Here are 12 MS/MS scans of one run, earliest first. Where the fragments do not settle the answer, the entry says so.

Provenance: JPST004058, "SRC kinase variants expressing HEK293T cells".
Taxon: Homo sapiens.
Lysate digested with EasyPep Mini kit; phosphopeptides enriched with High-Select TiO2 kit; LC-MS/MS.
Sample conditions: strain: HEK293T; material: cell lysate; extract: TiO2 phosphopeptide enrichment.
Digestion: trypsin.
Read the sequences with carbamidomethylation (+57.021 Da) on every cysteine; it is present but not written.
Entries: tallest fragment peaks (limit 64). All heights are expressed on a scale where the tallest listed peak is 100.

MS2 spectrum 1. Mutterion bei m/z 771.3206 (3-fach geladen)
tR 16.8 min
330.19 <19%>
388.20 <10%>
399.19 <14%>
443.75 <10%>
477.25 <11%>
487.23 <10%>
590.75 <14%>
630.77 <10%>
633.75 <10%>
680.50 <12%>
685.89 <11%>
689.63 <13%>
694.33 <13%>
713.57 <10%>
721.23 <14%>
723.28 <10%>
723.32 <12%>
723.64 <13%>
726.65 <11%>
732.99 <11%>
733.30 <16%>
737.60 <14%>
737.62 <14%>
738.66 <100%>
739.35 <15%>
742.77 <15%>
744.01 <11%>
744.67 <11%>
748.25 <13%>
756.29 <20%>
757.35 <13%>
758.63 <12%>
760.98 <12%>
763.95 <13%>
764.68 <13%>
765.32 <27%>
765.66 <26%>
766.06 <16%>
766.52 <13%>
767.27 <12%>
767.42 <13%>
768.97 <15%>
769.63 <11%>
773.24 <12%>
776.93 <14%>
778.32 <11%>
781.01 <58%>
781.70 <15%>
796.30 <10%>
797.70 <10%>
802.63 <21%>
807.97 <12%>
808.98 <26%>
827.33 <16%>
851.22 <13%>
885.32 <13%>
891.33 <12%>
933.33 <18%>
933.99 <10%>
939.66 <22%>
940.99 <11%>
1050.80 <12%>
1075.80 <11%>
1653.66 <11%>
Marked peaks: no ion series assigned
Matches: unknown

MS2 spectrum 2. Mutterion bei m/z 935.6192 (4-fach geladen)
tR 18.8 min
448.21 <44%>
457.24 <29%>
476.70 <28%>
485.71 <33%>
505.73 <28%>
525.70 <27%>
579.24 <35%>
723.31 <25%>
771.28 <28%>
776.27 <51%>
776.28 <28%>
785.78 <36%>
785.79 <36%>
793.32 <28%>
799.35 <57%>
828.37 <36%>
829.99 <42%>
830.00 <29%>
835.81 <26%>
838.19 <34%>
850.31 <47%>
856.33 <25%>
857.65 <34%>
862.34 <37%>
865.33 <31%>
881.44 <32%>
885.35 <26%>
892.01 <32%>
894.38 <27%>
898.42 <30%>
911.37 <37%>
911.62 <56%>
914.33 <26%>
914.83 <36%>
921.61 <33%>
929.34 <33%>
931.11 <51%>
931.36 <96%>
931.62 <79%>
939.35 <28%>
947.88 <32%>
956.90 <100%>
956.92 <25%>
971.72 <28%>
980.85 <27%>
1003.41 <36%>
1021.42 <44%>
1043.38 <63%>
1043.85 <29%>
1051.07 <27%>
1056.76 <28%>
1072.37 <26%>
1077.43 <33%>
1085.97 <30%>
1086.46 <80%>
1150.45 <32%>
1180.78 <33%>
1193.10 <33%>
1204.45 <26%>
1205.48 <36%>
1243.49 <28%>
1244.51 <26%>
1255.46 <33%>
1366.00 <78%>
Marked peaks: 448.21 = y7^2+, 505.73 = y8^2+ +D, 799.35 = y14^2+, 956.90 = y17^2+ +EEG, 1021.42 = y18^2+ +E, 1150.45 = y20^2+ +EE, 1243.49 = y22^2+ +GE, 1180.78 = y31^3+, 1204.45 = y32^3+ +A, 457.24 = b4, 939.35 = b8, 914.33 = b16^2+, 1043.38 = b18^2+ +EE, 1077.43 = y19-NH3^2+, 485.71 = b9-H3PO4^2+, 525.70 = b9-H2O^2+, 776.27 = b14-H2O^2+, 865.33 = b16-H3PO4^2+, 931.11 = p-H2O^4+, 931.36 = p-NH3^4+, 914.83 = b16^2+ isotope
Matches: {"KAEQGS[Phospho]EEEGEGEEEEEEGGESKADDPY[Phospho]AHLSK": 0.90}
Modified residues: phosphorylation on S6 and phosphorylation on Y28
Explained intensity: 37%
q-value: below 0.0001
Protein match: ATP-binding cassette sub-family F member 1 (ABCF1, Q8NE71)
Taxon: Homo sapiens

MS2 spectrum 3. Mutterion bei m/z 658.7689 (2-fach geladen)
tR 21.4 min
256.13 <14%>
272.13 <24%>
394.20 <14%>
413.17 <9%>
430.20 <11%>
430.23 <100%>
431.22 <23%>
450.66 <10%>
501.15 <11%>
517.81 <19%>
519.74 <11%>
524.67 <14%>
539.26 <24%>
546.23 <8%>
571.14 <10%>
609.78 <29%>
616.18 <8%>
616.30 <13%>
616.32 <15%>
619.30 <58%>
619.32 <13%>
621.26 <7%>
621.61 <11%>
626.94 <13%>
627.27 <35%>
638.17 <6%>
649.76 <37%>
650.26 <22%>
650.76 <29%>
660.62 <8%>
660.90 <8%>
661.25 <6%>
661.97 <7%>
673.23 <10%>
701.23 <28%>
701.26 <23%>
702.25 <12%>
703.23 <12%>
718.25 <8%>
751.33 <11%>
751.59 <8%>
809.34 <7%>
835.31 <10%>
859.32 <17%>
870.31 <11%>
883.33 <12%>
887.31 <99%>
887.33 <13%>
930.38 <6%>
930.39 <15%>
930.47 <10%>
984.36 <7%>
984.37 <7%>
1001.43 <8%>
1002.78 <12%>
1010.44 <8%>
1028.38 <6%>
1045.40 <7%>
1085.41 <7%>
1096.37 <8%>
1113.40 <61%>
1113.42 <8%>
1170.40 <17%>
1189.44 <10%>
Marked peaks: 430.23 = y4, 616.30 = y5 +W, 930.38 = y7 +AY[Phospho], 1045.40 = y8 +D, 272.13 = b2 +RD, 701.23 = b5 +DAY[Phospho], 887.31 = b6 +W, 984.36 = b7 +P, 1113.40 = b8 +E, 1170.40 = b9 +G, 1028.38 = y8-NH3, 1096.37 = b8-NH3, 673.23 = a5, 859.32 = a6, 1085.41 = a8, 609.78 = p-H3PO4^2+, 649.76 = p-H2O^2+, 650.26 = p-NH3^2+, 616.18 = DAY[Phospho]W internal, 650.76 = p-NH3^2+ isotope
Matches: {"RDDAY[Phospho]WPEGK": 0.99}
Modified residues: phosphorylation on Y5
Explained intensity: 48%
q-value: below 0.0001
Protein match: Scaffold attachment factor B2 (SAFB2, Q14151)
Taxon: Homo sapiens

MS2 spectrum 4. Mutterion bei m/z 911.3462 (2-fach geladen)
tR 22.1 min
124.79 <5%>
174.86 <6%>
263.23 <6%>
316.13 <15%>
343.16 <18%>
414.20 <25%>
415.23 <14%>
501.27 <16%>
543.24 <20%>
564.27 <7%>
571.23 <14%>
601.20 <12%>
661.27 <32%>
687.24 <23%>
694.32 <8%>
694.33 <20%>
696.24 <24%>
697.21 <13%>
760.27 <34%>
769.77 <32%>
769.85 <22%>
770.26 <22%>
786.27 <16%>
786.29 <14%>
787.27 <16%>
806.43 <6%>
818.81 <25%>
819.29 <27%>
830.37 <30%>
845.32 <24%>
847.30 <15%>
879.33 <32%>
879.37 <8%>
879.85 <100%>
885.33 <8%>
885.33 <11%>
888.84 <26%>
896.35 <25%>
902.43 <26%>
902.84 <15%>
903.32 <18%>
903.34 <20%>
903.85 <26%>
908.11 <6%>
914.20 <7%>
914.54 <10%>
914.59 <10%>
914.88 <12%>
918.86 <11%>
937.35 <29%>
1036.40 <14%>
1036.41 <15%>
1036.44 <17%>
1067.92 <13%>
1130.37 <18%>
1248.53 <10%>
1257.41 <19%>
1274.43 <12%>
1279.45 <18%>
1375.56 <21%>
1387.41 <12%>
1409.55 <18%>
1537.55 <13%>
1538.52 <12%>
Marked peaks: 694.32 = y5, 937.35 = y6 +Y[Phospho], 1036.41 = y7 +V, 1279.45 = y8 +Y[Phospho], 1537.55 = y10 +EE, 818.81 = y11^2+ +V, 414.20 = b4, 543.24 = b5 +E, 786.27 = b6 +Y[Phospho], 885.33 = b7 +V, 1257.41 = b9 +Y[Phospho]E, 501.27 = y4-CH4SO, 696.24 = y9-NH3^2+, 760.27 = y10-H2O^2+, 845.32 = y12-H2O^2+, 1387.41 = b10-NH3, 902.84 = p-NH3^2+, 787.27 = b6 isotope, 903.34 = p-NH3^2+ isotope
Matches: {"NAVEEY[Phospho]VY[Phospho]EM[Oxidation]RDK": 0.99}
Modified residues: phosphorylation on Y6, phosphorylation on Y8 and oxidation on M10
Explained intensity: 31%
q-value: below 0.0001
Protein match: Heat shock 70 kDa protein 4 (HSPA4, P34932)
Taxon: Homo sapiens

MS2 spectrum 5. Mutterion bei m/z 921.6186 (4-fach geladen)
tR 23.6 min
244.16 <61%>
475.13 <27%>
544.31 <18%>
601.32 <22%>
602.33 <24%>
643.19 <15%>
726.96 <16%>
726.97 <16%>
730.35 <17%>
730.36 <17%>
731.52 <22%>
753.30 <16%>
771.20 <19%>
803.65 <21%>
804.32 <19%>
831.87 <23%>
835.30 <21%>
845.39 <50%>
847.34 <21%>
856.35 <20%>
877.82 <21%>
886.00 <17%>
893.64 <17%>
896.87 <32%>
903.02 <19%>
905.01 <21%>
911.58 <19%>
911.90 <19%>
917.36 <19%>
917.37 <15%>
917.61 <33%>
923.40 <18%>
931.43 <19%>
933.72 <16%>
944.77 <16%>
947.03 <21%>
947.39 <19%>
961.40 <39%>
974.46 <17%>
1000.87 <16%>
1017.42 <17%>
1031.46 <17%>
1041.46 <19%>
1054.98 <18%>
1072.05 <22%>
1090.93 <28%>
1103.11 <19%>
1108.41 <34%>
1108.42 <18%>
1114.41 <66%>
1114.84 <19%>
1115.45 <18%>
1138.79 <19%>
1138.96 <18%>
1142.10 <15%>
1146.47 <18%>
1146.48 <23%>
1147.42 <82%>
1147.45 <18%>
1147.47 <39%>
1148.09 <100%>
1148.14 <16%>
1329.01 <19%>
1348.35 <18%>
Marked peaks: 244.16 = y2 +PK, 601.32 = y5 +EEV, 730.36 = y6 +E, 845.39 = y7 +D, 1031.46 = y9 +GE, 1146.48 = y10 +D, 753.30 = y13^2+ +DDE, 931.43 = b8, 831.87 = b14^2+, 726.96 = b18^3+, 1147.45 = b19^2+ +D, 803.65 = b20^3+ +D, 947.03 = b24^3+, 1114.41 = b28^3+, 1147.42 = b29^3+ +V, 911.90 = b16-H3PO4^2+, 917.36 = p-NH3^4+, 475.13 = DDED internal, 917.61 = p-NH3^4+ isotope
Matches: {"KGPPT[Phospho]QELDRDSEEEEEEDDEDGEDEEEVPK": 0.70, "KGPPTQELDRDS[Phospho]EEEEEEDDEDGEDEEEVPK": 0.20}
Localization is not certain.
Protein match: Genetic suppressor element 1 (GSE1, Q14687)
Taxon: Homo sapiens

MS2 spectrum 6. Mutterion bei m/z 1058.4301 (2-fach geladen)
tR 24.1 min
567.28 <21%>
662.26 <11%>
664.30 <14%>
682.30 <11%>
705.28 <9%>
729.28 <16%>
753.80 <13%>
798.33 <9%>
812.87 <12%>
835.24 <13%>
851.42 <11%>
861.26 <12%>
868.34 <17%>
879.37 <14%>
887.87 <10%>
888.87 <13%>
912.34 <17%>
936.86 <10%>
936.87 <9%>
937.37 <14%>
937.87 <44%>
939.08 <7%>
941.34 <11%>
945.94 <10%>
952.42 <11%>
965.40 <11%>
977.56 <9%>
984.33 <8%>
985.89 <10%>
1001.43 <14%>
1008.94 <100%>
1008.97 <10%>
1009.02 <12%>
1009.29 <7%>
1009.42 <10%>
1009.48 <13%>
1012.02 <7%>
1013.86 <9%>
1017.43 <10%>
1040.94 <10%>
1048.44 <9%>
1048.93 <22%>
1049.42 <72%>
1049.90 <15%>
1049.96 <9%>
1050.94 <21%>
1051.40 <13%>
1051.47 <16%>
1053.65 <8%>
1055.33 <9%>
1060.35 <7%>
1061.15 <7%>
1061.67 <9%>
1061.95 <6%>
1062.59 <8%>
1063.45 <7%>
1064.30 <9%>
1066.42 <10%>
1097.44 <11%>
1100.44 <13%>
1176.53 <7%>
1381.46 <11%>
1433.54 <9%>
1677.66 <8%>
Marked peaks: 705.28 = y5, 937.37 = y7 +TM, 1066.42 = y8 +E, 664.30 = b5, 868.34 = b13-H2O^2+, 1049.42 = p-H2O^2+, 1049.90 = p-NH3^2+
Matches: {"AVIHY[Phospho]RDDETMY[Phospho]VESK": 0.80, "AVIHY[Phospho]RDDETMYVES[Phospho]K": 0.10}
Localization is not certain.
Protein match: Actin-related protein 2/3 complex subunit 2 (ARPC2, O15144)
Taxon: Homo sapiens

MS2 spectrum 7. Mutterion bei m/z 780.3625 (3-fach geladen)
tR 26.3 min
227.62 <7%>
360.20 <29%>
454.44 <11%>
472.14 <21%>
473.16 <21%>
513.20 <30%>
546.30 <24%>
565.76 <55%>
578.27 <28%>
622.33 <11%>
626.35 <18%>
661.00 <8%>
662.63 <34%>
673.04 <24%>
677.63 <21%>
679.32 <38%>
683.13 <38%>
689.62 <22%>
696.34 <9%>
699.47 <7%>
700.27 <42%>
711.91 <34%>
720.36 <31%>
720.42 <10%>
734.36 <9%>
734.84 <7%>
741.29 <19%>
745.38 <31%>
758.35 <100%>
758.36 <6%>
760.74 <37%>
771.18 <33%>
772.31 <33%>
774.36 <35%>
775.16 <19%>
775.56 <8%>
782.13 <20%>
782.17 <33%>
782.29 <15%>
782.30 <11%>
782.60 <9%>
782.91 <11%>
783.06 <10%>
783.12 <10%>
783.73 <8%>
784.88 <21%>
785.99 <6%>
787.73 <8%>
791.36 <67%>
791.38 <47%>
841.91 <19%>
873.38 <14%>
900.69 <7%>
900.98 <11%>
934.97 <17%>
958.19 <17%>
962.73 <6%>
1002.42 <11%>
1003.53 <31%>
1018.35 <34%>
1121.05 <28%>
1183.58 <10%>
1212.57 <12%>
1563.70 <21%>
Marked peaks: 360.20 = y3 +NAR, 758.35 = y7, 873.38 = y8 +D, 1002.42 = y9 +E, 565.76 = y10^2+ +K, 679.32 = y12^2+ +NI, 472.14 = b3 +Y[Phospho]DL, 772.31 = b6 +SGR, 791.36 = b13^2+, 1563.70 = b13-H2O, 774.36 = p-H2O^3+
Matches: {"Y[Phospho]DLSGRPLNIKEDPDGENAR": 0.80, "YDLS[Phospho]GRPLNIKEDPDGENAR": 0.10}
Localization is not certain.
Protein match: Myelin expression factor 2 (MYEF2, Q9P2K5)
Taxon: Homo sapiens

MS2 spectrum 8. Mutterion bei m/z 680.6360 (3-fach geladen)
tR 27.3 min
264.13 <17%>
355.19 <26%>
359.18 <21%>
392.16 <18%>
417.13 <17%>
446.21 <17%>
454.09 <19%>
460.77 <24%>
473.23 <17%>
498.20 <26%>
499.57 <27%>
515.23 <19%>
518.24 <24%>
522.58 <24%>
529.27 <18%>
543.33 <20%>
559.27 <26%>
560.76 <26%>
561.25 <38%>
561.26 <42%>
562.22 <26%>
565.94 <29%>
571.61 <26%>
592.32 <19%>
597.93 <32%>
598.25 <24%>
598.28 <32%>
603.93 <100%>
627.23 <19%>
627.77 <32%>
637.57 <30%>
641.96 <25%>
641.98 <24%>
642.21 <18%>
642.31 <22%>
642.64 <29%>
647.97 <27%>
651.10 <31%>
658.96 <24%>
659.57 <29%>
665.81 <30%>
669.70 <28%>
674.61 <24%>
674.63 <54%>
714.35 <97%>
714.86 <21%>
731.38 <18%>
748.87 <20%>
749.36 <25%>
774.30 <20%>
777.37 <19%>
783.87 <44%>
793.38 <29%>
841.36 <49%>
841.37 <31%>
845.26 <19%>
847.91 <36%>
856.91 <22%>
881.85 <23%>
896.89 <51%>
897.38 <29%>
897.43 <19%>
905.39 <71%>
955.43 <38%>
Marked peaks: 560.76 = y9^2+, 714.35 = y12^2+ +PPI, 841.37 = y14^2+ +SS[Phospho], 561.25 = y14^3+, 905.39 = y15^2+ +Q, 603.93 = y15^3+, 359.18 = b3 +MVQ, 446.21 = b4 +S, 896.89 = y15-NH3^2+, 515.23 = b5-H3PO4, 647.97 = p-H3PO4^3+, 674.63 = p-H2O^3+
Matches: {"MVQSS[Phospho]PPISGEDNKWER": 0.90}
Modified residues: phosphorylation on S5
Explained intensity: 29%
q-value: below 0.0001
Protein match: Girdin (CCDC88A, Q3V6T2)
Taxon: Homo sapiens

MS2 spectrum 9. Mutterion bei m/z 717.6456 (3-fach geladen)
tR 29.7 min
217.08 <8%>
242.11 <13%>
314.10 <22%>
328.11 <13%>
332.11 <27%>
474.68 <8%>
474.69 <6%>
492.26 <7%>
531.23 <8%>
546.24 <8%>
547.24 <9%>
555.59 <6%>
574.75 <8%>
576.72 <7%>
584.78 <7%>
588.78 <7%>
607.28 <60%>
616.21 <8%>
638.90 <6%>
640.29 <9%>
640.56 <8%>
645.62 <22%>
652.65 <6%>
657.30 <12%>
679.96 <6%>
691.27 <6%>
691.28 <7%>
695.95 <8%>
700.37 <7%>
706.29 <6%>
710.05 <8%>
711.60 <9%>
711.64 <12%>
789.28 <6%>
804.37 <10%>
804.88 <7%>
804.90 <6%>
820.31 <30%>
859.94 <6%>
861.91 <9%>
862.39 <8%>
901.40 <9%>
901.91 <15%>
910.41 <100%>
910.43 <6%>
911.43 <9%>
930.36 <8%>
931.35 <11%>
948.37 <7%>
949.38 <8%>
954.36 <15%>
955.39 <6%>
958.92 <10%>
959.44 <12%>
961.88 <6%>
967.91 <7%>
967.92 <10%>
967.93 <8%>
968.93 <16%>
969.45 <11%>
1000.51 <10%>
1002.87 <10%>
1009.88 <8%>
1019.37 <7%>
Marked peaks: 691.27 = y5, 820.31 = y6 +E, 948.37 = y7 +Q, 474.69 = y7^2+, 531.23 = y8^2+ +L, 574.75 = y9^2+ +S, 804.37 = y13^2+, 910.41 = y15^2+ +PD, 607.28 = y15^3+, 967.92 = y16^2+ +D, 645.62 = y16^3+, 217.08 = b2 +DT, 332.11 = b3 +D, 930.36 = y7-H2O, 931.35 = y7-NH3, 901.40 = y15-H2O^2+, 901.91 = y15-NH3^2+, 958.92 = y16-H2O^2+, 314.10 = b3-H2O, 657.30 = b12-H2O^2+, 711.64 = p-H2O^3+, 328.11 = DPD internal
Matches: {"DTDPDSKPFSLQETY[Phospho]EAK": 0.90}
Modified residues: phosphorylation on Y15
Explained intensity: 55%
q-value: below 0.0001

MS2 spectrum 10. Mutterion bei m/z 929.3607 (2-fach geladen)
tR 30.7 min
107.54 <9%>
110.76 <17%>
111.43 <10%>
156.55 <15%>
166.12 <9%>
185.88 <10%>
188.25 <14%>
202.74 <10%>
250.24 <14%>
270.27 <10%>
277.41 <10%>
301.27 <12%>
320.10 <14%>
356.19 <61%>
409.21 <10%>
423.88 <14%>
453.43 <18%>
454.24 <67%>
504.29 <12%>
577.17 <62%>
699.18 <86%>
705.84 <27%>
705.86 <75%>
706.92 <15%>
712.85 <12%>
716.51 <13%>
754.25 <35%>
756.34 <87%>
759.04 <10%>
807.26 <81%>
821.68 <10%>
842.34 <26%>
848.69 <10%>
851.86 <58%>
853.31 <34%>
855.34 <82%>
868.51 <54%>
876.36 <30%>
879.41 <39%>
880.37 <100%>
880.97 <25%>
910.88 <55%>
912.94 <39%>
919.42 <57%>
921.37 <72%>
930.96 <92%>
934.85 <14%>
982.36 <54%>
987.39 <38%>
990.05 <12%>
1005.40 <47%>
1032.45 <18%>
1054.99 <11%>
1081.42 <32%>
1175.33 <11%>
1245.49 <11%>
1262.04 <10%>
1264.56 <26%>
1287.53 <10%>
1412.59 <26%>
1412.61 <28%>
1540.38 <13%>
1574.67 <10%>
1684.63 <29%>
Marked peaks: 876.36 = y6, 1005.40 = y7 +E, 577.17 = b4, 853.31 = b6 +YI, 982.36 = b7 +E, 987.39 = y7-H2O, 880.37 = p-H3PO4^2+
Matches: {"GY[Phospho]FEYIEENKY[Phospho]SR": 0.60, "GYFEY[Phospho]IEENKY[Phospho]SR": 0.20}
Localization is not certain.

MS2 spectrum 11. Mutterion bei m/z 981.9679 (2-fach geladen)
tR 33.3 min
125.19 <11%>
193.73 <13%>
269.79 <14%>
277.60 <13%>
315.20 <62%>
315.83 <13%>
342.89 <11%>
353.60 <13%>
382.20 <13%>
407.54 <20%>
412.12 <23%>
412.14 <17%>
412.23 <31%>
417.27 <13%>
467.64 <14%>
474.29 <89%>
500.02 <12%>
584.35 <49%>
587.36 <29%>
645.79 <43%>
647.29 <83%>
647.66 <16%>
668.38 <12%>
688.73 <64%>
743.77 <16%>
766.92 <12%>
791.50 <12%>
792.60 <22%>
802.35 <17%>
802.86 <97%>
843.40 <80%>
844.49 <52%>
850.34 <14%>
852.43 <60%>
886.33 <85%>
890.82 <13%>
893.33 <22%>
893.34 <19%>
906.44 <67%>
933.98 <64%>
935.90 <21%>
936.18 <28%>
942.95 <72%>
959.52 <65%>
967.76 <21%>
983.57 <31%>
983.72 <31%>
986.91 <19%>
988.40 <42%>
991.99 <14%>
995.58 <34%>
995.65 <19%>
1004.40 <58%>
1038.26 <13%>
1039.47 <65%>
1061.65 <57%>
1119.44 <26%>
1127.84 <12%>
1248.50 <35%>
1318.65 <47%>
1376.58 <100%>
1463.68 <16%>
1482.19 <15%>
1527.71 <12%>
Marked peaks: 1004.40 = y7, 1119.44 = y8 +D, 1376.58 = y10 +KE, 802.35 = y13^2+ +GGI, 587.36 = b6, 844.49 = b8 +KE, 959.52 = b9 +D, 1318.65 = b12 +TEE, 886.33 = y6-NH3
Matches: {"IFVGGIKEDTEEY[Phospho]NLR": 0.90}
Modified residues: phosphorylation on Y13
Explained intensity: 22%
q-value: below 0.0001
Protein match: Heterogeneous nuclear ribonucleoprotein A3 (HNRNPA3, P51991)
Taxon: Homo sapiens

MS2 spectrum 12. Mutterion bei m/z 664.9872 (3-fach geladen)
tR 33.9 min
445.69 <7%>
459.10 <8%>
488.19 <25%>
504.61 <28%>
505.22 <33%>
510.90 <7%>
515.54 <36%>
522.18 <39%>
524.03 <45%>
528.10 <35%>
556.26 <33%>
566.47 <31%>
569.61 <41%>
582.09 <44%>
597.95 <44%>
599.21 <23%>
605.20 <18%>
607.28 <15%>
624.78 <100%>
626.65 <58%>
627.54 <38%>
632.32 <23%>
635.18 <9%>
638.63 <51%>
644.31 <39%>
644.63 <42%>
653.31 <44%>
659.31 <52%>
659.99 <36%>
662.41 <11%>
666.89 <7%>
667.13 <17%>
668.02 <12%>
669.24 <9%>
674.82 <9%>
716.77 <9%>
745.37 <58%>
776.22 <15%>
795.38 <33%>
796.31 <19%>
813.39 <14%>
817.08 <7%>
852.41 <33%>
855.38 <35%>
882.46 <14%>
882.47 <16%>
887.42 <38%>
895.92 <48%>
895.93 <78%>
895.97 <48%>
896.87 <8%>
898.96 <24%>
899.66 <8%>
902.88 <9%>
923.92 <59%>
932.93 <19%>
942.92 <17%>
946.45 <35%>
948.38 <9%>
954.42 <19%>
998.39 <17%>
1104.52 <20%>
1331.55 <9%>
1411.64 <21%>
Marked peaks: 632.32 = y5, 882.47 = y7 +HI, 795.38 = y12^2+, 852.41 = y13^2+ +N, 895.93 = y14^2+ +S, 946.45 = y15^2+ +T, 505.22 = b5, 998.39 = b8 +LHY[Phospho], 624.78 = b10^2+ +IH, 923.92 = b15^2+, 887.42 = y14-NH3^2+, 488.19 = b5-NH3, 659.31 = p-NH3^3+
Matches: {"TTSNTLHY[Phospho]IHIEQLDK": 0.99}
Modified residues: phosphorylation on Y8
Explained intensity: 30%
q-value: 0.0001
Protein match: E3 ubiquitin-protein ligase HUWE1 (HUWE1, Q7Z6Z7)
Taxon: Homo sapiens